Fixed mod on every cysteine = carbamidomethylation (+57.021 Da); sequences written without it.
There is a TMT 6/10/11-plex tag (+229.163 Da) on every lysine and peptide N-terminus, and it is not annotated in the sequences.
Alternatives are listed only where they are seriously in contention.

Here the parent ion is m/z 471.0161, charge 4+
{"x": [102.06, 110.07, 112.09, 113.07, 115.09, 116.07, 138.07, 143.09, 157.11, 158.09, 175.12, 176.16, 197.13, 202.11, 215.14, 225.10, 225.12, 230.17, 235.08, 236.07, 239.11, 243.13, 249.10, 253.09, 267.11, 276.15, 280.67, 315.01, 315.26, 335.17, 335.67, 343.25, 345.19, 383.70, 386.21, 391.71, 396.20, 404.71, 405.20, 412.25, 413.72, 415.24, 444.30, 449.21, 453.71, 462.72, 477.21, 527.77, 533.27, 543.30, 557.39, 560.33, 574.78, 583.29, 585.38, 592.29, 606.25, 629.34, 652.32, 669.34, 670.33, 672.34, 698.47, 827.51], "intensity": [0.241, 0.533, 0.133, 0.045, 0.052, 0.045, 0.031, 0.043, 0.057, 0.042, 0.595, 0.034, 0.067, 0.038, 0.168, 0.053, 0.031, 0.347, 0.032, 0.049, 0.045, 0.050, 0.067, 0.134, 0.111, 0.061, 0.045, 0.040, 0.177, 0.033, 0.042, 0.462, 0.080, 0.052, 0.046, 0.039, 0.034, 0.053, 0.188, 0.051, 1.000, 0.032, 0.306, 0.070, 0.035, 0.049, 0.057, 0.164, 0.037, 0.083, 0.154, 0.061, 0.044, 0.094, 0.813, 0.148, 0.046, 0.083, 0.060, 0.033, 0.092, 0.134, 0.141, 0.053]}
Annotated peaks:
mz,ion
413.72,y6 2+
585.38,b3
175.12,y1
110.07,immonium H
343.25,b1
230.17,cleaved tag
444.30,a2
102.06,immonium E
405.20,y6-NH3 2+
315.26,a1
215.14,internal-EL-CO
527.77,y8 2+
557.39,a3
592.29,y9 2+
698.47,b4
253.09,internal-DH
672.34,y5-NH3
112.09,immonium R-NH3
267.11,internal-HE
583.29,y9-H2O 2+
543.30,y4-NH3
345.19,y5 2+
249.10,internal-HE-H2O
276.15,y6 3+
560.33,y4
157.11,y1-H2O
225.10,internal-DH-CO
404.71,y6-H2O 2+
827.51,b5
243.13,internal-EL
462.72,y7-NH3 2+
386.21,internal-QTR
239.11,internal-HE-CO
280.67,y4 2+
158.09,y1-NH3
415.24,y3-NH3
225.12,internal-EL-H2O
What it could be:
#1 LELLELDHEQTRR: very strong
PTMs: only the fixed ones
Calculated monoisotopic mass: 1880.0319 Da
Error: +1.8 ppm
Bond coverage: 8 of 12
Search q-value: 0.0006
Protein: Protein bicaudal D homolog 2 (Bicd2, Q921C5)
Position in protein: 792-804
Protein's organism: Mus musculus
Measured neutral mass: 1880.035 Da

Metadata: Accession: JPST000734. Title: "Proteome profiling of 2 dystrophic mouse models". Material from Mus musculus was analysed. Proteome profiling of tibialis anterior muscle from wild-type C57BL/6 mice and two dystrophin-deficient Duchenne muscular dystrophy models (mdx and mdx52) at three ages, with three mice per group. Each age was analysed as one TMT10 set containing all three genotypes, then fractionated by peptide isoelectric focusing. The sample: strain: C57BL/6 background; material: tibialis anterior muscle; health: mixed: healthy and Duchenne muscular dystrophy models; time: 16 weeks of age; multiplexed genotypes: wild type, mdx, mdx52 (3 mice each); fraction: IEF fraction 72. Proteins were proteolysed with trypsin. How were the spectra acquired? On Q Exactive, using HCD.